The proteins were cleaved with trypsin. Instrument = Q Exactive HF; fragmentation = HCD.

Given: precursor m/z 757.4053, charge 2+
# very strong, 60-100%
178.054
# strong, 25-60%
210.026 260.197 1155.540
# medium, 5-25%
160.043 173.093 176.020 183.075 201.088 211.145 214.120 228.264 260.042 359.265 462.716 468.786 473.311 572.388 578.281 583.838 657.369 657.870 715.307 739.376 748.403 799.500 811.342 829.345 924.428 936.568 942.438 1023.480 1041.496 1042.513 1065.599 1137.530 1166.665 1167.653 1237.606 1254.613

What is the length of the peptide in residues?
13 residues long.

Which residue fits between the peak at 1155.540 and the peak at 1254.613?
Here the gap is 99.073, a match for valine (V) with its residue mass of 99.068.

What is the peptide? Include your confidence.
EAFTEHNIVNVLK
Reliability: 99%

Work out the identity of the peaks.
- 173.093: a2
- 183.075: b2-H2O
- 201.088: b2
- 214.120: internal VN
- 260.197: y2
- 359.265: y3
- 462.716: b8-H2O++
- 468.786: y8++
- 473.311: y4
- 578.281: b10++
- 583.838: y10++
- 657.369: y11++
- 657.870: y11++ isotope
- 715.307: b6
- 748.403: precursor-H2O++
- 799.500: y7
- 811.342: b7-H2O
- 829.345: b7
- 924.428: b8-H2O
- 936.568: y8
- 942.438: b8
- 1023.480: b9-H2O
- 1041.496: b9
- 1065.599: y9
- 1137.530: b10-H2O
- 1155.540: b10
- 1166.665: y10
- 1237.606: b11-NH3
- 1254.613: b11

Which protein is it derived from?
Alpha-tocopherol transfer protein-like (LOC112458855, A0A6J1QAS5, Temnothorax curvispinosus), residues 97 to 109; the same sequence is also encoded elsewhere (other genes: 1).

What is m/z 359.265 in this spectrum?
It is y3 at m/z 359.265: the last 3 residues (VLK), charge 1+.